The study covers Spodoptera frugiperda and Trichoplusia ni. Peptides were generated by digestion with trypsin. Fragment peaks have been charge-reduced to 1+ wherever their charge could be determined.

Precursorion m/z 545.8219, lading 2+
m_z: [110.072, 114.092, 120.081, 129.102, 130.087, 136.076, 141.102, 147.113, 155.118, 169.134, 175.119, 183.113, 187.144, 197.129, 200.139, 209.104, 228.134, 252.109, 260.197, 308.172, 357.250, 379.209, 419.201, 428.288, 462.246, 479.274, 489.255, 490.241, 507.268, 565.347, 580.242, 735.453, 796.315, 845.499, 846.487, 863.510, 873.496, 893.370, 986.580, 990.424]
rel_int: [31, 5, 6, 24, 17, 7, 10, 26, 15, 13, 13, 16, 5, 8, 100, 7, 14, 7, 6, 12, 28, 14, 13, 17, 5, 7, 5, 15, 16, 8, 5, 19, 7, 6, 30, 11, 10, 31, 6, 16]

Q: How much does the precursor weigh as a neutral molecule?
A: The expression (m/z − 1.00728) × 2 evaluates to 1089.629 Da.

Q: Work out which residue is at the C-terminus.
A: K = lysine.

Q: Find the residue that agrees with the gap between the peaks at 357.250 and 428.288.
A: Gap: 71.038 | Match: alanine (A) | Residue mass: 71.037

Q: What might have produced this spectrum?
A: NIQGLHAPLK
Certainty: 99%

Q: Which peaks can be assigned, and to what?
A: {"y1 +K": 147.113, "y2 +L": 260.197, "y3 +P": 357.250, "y4 +A": 428.288, "y5 +H": 565.347, "y7 +GL": 735.453, "y8 +Q": 863.510, "b2 +NI": 228.134, "y1-H2O": 129.102, "y1-NH3": 130.087, "y8-NH3": 846.487, "a2": 200.139, "int HA": 209.104, "int GLH": 308.172, "int GLHA": 379.209, "imm. H": 110.072}

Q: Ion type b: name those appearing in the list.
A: b2.